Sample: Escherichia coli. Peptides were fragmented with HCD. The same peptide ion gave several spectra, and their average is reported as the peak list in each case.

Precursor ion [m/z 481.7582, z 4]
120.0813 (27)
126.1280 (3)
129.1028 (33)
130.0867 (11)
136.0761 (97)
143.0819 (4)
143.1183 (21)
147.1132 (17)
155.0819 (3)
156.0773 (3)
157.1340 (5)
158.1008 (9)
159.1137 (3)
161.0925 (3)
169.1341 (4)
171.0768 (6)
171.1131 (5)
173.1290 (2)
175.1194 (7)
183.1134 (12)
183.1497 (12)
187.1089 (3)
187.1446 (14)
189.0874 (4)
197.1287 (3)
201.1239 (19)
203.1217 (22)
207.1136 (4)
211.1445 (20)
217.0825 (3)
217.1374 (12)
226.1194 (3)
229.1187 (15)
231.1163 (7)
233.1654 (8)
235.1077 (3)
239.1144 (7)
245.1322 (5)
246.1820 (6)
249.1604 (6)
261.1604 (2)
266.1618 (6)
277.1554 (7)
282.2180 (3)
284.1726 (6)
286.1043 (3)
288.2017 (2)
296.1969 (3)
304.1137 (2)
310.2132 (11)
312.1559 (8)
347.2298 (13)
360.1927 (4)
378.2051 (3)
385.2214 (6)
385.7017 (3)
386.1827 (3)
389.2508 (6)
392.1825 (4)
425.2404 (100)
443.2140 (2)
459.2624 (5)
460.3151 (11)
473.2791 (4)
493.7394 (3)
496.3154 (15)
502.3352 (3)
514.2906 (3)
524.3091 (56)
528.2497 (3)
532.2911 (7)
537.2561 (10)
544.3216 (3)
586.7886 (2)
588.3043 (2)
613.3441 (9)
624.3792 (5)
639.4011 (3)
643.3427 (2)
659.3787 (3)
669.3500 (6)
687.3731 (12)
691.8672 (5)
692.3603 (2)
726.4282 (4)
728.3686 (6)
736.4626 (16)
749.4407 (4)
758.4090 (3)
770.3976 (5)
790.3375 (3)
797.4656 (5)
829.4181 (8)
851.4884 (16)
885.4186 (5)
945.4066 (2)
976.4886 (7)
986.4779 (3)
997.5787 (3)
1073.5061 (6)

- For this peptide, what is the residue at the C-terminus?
  R = arginine.

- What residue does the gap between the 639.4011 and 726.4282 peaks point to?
  A residue mass of 87.0320, that of serine (S), matches the observed gap of 87.0271.

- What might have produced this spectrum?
  LFYKSGAC[+57.0215]SLASHITLR (confident)

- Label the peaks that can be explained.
  120.0813,imm(F)
136.0761,imm(Y)
175.1194,y(1)
233.1654,a(2)
261.1604,b(2)
288.2017,y(2)
389.2508,y(3)
502.3352,y(4)
639.4011,y(5)
643.3427,y(12) 2+
726.4282,y(6)
797.4656,y(7)
997.5787,y(9)

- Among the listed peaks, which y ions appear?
  y1, y2, y3, y4, y5, y6, y7, y9 and y12.